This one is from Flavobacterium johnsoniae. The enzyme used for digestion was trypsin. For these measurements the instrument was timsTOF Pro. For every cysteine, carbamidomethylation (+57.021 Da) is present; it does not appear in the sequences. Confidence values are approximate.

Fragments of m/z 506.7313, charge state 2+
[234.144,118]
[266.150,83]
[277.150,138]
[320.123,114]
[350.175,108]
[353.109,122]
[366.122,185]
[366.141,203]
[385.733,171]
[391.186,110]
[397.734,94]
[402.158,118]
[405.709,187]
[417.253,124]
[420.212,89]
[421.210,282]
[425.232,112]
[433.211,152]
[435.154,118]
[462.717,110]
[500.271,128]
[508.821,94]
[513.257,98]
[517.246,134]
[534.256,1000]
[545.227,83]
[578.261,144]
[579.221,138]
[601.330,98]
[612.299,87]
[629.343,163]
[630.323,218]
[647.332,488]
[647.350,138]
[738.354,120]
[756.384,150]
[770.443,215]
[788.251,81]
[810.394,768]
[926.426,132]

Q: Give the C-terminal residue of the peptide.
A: K (lysine).

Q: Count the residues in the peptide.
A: Number of residues: 9.

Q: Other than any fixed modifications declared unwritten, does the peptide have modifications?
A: Negative.

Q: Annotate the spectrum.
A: 234.144: y2 +SK, 420.212: y4 +AD, 534.256: y5 +N, 647.332: y6 +L, 810.394: y7 +Y, 405.709: y7++, 366.122: b3 +SDY

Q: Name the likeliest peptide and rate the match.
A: SDYLNADSK
Reliability: 99%

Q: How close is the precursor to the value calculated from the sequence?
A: The calculated m/z comes out at 506.7327, for an error of -2.8 ppm.

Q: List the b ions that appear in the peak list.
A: b3.